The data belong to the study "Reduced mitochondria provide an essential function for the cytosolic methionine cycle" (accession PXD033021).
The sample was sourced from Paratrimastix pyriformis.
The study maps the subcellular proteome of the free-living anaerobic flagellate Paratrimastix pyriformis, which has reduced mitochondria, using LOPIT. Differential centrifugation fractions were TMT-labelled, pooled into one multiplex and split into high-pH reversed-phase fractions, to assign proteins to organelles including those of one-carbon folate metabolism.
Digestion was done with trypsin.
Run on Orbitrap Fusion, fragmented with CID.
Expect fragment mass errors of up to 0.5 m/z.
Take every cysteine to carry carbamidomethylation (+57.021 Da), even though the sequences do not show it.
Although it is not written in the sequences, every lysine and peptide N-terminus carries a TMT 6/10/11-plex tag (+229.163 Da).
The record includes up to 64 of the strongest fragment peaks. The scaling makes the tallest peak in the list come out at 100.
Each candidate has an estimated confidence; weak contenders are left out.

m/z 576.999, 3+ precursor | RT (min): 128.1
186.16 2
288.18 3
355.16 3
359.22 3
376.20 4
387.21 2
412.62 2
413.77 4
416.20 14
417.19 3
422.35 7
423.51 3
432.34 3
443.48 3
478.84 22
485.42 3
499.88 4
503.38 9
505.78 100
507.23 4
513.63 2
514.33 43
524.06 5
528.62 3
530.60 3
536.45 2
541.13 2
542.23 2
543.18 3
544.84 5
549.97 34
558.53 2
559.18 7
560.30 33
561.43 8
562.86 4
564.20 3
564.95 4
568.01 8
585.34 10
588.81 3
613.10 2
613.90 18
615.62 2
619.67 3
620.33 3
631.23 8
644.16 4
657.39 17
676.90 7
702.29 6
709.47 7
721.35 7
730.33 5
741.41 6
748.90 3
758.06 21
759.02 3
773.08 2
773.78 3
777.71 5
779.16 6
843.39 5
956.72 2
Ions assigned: y2 +LR 288.18; y3 +A 359.22; y5 +SG 503.38; y6 +G 560.30; y7 +A 631.23; y8 +A 702.29; y9(2+) +A 387.21; b5 730.33; b6 +I 843.39; b7(2+) +L 478.84; b8(2+) +A 514.33; b9(2+) +A 549.97; b10(2+) +A 585.34; b11(2+) +G 613.90; b14(2+) +SGA 721.35; y6-18 542.23; y6-17 543.18; b8-18(2+) 505.78; y4 or b2 416.20; y14(2+) or b12(2+) 657.39; y6 M+1 561.43
Proposed peptide: SVADQILAAAGSGALR (prob. 99%)
Modifications: only the fixed ones | Chemical formula: C71[13C]4H130N21[15N]O24 | Calculated mass: 1727.9733 Da | Cleavages seen: 9 of 15 | Taxon: Paratrimastix pyriformis | Measured neutral mass: 1727.975 Da